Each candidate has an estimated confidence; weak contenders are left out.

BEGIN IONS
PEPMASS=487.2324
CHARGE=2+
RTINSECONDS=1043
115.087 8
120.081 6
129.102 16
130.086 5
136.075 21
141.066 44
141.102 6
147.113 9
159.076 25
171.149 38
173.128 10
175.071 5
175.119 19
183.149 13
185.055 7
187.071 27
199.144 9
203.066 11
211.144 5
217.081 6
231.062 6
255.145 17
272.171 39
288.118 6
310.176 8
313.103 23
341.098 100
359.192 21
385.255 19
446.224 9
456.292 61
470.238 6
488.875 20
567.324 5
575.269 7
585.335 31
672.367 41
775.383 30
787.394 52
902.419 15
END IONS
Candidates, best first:
1. ADDSEALPR - near certain
Molecular formula: C39H64N12O17
Matched intensity: 51%
Order not shown by the fragments: none
Annotated peaks: 159.076 a2, 175.071 internal-DS-CO, 175.119 y1, 183.149 internal-LP-CO, 185.055 internal-DS-H2O, 187.071 b2, 203.066 internal-DS, 211.144 internal-LP, 217.081 internal-SE, 231.062 internal-DD, 255.145 y2-NH3, 272.171 y2, 288.118 internal-SEA, 385.255 y3, 456.292 y4, 567.324 y5-H2O, 585.335 y5, 672.367 y6, 787.394 y7, 902.419 y8

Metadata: Recorded for this sample: organism: Arabidopsis thaliana; strain: Col-0; material: purified chloroplasts from rosette leaves; time: about 9 weeks after sowing; medium: potting mix, short day (10 h light); extract: PreOmics iST lysis, S-trap tryptic digest. The proteins underwent trypsin digestion. Fragmentation: HCD; instrument: Q Exactive HF.